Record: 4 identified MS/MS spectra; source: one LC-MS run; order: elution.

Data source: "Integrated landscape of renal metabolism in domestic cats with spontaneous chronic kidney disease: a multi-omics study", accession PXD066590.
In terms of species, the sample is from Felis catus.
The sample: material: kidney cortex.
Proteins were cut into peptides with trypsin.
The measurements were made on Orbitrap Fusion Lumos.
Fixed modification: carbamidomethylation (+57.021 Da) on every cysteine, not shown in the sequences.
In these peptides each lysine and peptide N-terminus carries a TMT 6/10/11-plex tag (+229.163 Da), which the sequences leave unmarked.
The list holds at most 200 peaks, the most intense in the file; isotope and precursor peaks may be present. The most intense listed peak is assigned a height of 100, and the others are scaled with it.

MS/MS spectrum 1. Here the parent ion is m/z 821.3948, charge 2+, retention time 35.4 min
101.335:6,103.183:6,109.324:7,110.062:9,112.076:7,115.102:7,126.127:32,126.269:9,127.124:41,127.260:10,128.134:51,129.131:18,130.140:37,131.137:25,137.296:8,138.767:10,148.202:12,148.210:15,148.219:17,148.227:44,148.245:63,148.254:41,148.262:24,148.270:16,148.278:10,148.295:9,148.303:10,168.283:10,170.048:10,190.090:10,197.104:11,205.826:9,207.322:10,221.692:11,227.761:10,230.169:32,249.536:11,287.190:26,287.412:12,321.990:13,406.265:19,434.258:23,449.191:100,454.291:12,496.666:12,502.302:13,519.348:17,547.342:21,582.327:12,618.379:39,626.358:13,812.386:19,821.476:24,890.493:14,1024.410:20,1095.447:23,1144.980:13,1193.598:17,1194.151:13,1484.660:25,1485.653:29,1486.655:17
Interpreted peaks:
reporter: 126.127
reporter: 127.124
reporter: 128.134
reporter: 129.131
reporter: 130.140
reporter: 131.137
intact tag: 230.169
b1: 287.190
a2: 406.265
b2: 434.258
y4: 449.191
a3: 519.348
b3: 547.342
b4: 618.379
prec-H2O^2+: 812.386
b7: 890.493
y10: 1024.410
y11: 1095.447
b10: 1193.598
Top hit: GFIASQGTSDGCGR (prob. 0.90)

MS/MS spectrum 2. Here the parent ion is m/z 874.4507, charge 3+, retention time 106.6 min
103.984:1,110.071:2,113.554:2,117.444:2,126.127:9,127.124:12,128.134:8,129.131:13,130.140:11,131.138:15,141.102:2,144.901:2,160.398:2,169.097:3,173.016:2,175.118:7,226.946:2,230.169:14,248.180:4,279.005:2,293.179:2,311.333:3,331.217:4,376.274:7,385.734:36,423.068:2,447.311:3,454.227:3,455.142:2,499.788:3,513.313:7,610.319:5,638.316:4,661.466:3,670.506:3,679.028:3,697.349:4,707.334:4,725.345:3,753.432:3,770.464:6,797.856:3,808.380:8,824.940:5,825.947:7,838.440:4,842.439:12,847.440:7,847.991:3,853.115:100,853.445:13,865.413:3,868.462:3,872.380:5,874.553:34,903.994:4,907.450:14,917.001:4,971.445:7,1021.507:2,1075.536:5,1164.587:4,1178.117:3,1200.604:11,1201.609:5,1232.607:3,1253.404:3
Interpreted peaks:
reporter: 126.127
reporter: 127.124
reporter: 128.134
reporter: 129.131
reporter: 130.140
reporter: 131.138
y1: 175.118
intact tag: 230.169
b1: 331.217
y6^2+: 385.734
y8^2+: 499.788
y4: 513.313
a3: 610.319
b3: 638.316
a4: 697.349
b4-H2O: 707.334
b4: 725.345
y6-NH3: 753.432
y6: 770.464
b5-CH4SO: 808.380
y14^2+: 825.947
prec-CH4SO^3+: 853.115
prec-CH4SO^3+ isotope: 853.445
y7-NH3: 868.462
b5: 872.380
b6-CH4SO: 907.450
b6: 971.445
b8-CH4SO: 1075.536
Top hit: TCFSM(ox)VPAVQQELDTRPQLR (prob. 0.90)

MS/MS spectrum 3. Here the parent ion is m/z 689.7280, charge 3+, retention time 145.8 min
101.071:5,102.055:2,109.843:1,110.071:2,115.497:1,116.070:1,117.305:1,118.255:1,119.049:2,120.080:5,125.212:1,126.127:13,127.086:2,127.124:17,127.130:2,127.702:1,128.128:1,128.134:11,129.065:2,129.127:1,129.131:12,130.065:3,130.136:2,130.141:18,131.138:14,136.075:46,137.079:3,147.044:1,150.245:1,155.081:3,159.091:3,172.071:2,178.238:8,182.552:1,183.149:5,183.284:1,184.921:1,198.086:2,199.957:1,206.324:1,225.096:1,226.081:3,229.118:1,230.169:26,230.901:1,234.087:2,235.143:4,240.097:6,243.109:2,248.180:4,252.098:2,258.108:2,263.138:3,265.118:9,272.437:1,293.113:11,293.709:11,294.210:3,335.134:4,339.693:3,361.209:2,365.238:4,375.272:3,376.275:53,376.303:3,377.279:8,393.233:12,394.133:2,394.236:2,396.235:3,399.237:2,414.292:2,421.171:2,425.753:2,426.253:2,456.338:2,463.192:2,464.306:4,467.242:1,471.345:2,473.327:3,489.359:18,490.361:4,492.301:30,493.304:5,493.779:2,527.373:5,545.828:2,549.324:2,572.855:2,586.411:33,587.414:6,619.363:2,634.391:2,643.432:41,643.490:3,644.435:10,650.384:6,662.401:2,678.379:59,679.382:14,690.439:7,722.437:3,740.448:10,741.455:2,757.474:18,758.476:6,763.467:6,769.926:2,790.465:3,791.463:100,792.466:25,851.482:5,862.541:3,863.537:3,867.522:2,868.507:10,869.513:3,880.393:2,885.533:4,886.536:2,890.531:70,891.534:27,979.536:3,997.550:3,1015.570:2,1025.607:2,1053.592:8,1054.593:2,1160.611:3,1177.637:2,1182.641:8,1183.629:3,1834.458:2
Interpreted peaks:
imm. Q: 101.071
imm. E: 102.055
reporter: 126.127
internal GP-CO: 127.086
reporter: 127.124
reporter: 127.130
reporter: 128.128
reporter: 128.134
reporter: 129.127
reporter: 129.131
reporter: 130.136
reporter: 130.141
reporter: 131.138
imm. Y: 136.075
imm. Y isotope: 137.079
internal GP: 155.081
imm. W: 159.091
internal NG: 172.071
intact tag: 230.169
internal VY-CO: 235.143
internal EQ-H2O: 240.097
internal QN: 243.109
internal EQ: 258.108
internal VY: 263.138
internal YE-CO: 265.118
internal YE: 293.113
y3^2+: 293.709
y3^2+ isotope: 294.210
a1: 365.238
y1: 376.275
y1 isotope: 377.279
b1: 393.233
b1 isotope: 394.236
internal VWL: 399.237
internal YEQ: 421.171
a2: 464.306
y2-H2O: 471.345
y2: 489.359
y2 isotope: 490.361
b2: 492.301
b2 isotope: 493.304
y3: 586.411
y3 isotope: 587.414
y4: 643.432
y4 isotope: 644.435
a3: 650.384
b3: 678.379
b3 isotope: 679.382
y5-NH3: 740.448
y5-NH3 isotope: 741.455
y5: 757.474
y5 isotope: 758.476
a4: 763.467
b4: 791.463
b4 isotope: 792.466
a5: 862.541
a5 isotope: 863.537
y6-NH3: 868.507
y6-NH3 isotope: 869.513
y6: 885.533
y6 isotope: 886.536
b5: 890.531
b5 isotope: 891.534
y7-NH3: 997.550
a6: 1025.607
b6: 1053.592
b6 isotope: 1054.593
y8-NH3: 1160.611
y8: 1177.637
b7: 1182.641
Top hit: YVWLVYEQNGPLK (prob. 0.99)

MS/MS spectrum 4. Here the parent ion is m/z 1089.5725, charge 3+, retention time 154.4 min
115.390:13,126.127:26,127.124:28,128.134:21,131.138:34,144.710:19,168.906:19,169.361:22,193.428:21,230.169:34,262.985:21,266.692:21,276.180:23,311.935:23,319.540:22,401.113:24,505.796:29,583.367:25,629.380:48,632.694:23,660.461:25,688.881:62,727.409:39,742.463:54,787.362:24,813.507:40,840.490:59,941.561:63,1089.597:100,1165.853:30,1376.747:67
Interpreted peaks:
reporter: 126.127
reporter: 127.124
reporter: 128.134
reporter: 131.138
intact tag: 230.169
b5: 629.380
y12^2+: 688.881
y6: 727.409
b6: 742.463
b7: 813.507
y7: 840.490
b8: 941.561
y12: 1376.747
Top hit: LGGTALAQCFSQLGEQPPNLDLPENLVR (prob. 0.90)